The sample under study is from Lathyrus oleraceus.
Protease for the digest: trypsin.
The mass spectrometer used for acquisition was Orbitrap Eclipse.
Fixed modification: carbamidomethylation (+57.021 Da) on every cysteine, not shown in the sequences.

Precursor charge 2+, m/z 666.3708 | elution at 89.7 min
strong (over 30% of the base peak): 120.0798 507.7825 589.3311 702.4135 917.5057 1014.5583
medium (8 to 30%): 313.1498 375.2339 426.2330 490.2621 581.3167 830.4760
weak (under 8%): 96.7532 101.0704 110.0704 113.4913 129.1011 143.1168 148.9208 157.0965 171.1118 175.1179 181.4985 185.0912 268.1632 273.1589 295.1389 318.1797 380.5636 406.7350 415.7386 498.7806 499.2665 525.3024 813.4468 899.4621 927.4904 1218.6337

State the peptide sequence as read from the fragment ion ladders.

The precursor m/z of 666.3708 at charge 2+ translates to a neutral mass of 1330.727 Da.

y series, C-terminal residue first, counted from water plus a proton (19.018):
y1 175.1179: +156.1001 = R
y3 375.2339: +200.1160 = a gap that could be L/I + S, or T + V
y4 490.2621: +115.0282 = D
y5 589.3311: +99.0690 = V
y6 702.4135: +113.0824 = L/I
y7 830.4760: +128.0625 = Q
y8 917.5057: +87.0297 = S
y9 1014.5583: +97.0526 = P
y11 1218.6337: +204.0754 = a gap that could be F + G, or G + M(+15.99)
Between the last y ion and the whole peptide (MH+): 113.10 = L/I

b ions in order from the N-terminus, measured from a proton (1.007):
b2 171.1118: +170.1045 = a gap that could be A + V, or G + L/I
b3 318.1797: +147.0679 = F

From b 171.1118, y 1218.6337 and the neutral mass: 57.00 = G

The steps fix LGFPSQLVD[200.1160]R, where a mass stands for residues that they leave open. Read L as L or I.

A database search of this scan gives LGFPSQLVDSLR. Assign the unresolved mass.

SL weighs 200.116, for the gap of 200.1160.
The peptide's calculated mass is 1330.725 Da.

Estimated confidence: 99%
Fragment ions: 101.0704 imm Q; 120.0798 imm F; 143.1168 a2; 157.0965 int(PS-CO); 171.1118 b2; 175.1179 y1; 185.0912 int(PS); 295.1389 int(PSQ-H2O); 313.1498 int(PSQ); 318.1797 b3; 375.2339 y3; 406.7350 y7-H2O^2; 415.7386 y7^2; 426.2330 int(PSQL); 490.2621 y4; 498.7806 y9-H2O^2; 499.2665 y9-NH3^2; 507.7825 y9^2; 525.3024 int(PSQLV); 581.3167 y10^2; 589.3311 y5; 702.4135 y6; 813.4468 y7-NH3; 830.4760 y7; 917.5057 y8; 1014.5583 y9; 1218.6337 y11